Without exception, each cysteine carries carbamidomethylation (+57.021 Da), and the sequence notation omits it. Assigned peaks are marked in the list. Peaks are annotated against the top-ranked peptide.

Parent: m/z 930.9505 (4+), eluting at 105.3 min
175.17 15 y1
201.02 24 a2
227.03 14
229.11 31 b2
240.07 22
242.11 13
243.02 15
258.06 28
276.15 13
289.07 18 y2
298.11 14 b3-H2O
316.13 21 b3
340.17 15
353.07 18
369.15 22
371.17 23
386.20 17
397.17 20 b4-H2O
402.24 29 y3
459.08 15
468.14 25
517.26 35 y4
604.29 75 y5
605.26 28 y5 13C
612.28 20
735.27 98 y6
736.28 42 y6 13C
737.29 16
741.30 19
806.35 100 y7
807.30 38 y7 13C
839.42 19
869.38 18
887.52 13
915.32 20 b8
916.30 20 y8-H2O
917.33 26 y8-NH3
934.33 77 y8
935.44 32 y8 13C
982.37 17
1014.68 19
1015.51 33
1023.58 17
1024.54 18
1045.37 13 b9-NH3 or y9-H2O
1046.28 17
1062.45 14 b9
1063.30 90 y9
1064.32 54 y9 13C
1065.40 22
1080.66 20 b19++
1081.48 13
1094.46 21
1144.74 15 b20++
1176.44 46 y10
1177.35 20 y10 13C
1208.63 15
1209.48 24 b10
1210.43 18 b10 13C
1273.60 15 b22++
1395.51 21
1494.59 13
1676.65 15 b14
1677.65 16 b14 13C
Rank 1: VESVQEQDFFKPELPEGSLQEQLEQAMSDLNR
ID confidence: high
Elemental formula: C160H250N42O58S; Calculated monoisotopic mass: 3719.7625 Da; Share of listed intensity explained: 66%; Backbone bonds with an ion: 18 of 31; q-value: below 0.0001; Protein's organism: Filifactor alocis; Measured neutral mass: 3719.773 Da

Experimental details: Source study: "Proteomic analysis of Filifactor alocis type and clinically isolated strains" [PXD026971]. organism=Filifactor alocis. Plate-grown cells (FAA, anaerobic, 3 days) suspended in PBS, digested with PreOmics iST kit; nano-LC C18 (EASY-Spray) 110 min gradient, Orbitrap Fusion DDA, HCD ion trap MS/MS; pooled reference sample for Progenesis label-free quantification. Sample conditions: material: cells; medium: fastidious anaerobe agar; time: 3 days; extract: tryptic digest (PreOmics iST). The protease used was trypsin. The peptide ions were fragmented by HCD; the mass spectrometer was Orbitrap Fusion. Fragment m/z values are accurate only to about 0.5.